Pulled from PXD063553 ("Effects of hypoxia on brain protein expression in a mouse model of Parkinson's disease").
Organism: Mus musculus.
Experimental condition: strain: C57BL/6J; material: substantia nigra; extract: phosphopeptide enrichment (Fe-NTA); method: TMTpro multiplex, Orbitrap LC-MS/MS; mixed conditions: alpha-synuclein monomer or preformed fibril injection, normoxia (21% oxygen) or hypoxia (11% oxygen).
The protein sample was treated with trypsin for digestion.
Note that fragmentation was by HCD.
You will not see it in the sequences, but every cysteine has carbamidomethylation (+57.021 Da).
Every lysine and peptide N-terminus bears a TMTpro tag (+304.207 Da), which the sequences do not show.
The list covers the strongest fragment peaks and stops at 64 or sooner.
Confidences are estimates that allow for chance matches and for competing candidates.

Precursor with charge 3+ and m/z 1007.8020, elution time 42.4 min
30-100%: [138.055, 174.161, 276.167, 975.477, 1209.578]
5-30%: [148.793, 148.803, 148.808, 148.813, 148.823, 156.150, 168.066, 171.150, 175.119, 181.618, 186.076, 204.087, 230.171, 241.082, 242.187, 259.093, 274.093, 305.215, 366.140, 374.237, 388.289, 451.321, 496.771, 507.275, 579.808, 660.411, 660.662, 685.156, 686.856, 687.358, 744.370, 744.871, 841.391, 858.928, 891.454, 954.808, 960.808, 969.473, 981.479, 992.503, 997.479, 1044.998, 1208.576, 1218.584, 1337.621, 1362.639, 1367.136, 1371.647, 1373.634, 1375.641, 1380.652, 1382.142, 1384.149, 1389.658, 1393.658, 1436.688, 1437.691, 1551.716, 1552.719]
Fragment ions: {"y_1": 175.119, "y_2": 276.167, "y_9": 891.454, "y_10": 992.503, "y_12": 1208.576, "y_13": 1337.621, "y_14": 1436.688, "y_15": 1551.716, "b_2": 507.275, "b_6++": 496.771, "y_10-NH3": 975.477, "b_8-H3PO4++": 579.808, "b_10-H3PO4++": 686.856, "b_11-H3PO4++": 744.370, "cleaved tag": 305.215, "b_10-H3PO4++ isotope": 687.358, "b_11-H3PO4++ isotope": 744.871, "y_14 isotope": 1437.691, "y_15 isotope": 1552.719}
Peptide call: SDISERPS(+79.97)VDDVESETGSTGALETR [80%] or SDIS(+79.97)ERPSVDDVESETGSTGALETR [10%]
The peaks do not settle the modification site.